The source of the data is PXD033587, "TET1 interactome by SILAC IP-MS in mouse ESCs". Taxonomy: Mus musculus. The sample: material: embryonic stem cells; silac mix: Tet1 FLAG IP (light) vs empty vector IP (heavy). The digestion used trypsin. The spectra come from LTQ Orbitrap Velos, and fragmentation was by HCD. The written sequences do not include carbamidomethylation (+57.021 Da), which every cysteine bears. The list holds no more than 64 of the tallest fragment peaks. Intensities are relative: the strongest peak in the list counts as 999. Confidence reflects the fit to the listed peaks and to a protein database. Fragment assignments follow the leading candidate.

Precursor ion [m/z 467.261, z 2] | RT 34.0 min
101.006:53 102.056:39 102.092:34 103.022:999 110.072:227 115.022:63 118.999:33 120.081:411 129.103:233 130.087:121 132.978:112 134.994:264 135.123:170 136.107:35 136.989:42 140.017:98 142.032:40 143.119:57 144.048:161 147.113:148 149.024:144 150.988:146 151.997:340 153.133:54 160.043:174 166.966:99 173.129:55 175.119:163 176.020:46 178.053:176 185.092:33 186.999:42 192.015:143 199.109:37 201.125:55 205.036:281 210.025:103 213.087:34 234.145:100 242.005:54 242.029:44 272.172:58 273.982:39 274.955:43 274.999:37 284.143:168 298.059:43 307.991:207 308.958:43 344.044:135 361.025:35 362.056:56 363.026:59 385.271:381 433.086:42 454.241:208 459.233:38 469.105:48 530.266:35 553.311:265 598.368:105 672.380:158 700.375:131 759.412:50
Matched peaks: 147.113 [y1 +K], 234.145 [y2 +S], 454.241 [b4], 553.311 [b5 +V], 700.375 [b6 +F], 129.103 [y1-H2O], 130.087 [y1-NH3], 759.412 [y7-H2O], 672.380 [a6], 102.056 [E immonium], 120.081 [F immonium]
Best match: RAPEVFSK, fairly high
Formula: C42H68N12O12 | Theoretical neutral mass: 932.5080 Da | Share of listed intensity explained: 23% | Bond coverage: 4 of 7 | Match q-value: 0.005 | Protein: Sal-like protein 4 (Sall4, Q8BX22) | Location: 958-965 | Taxon: Mus musculus | Order not fixed by the main ion series: R1-E4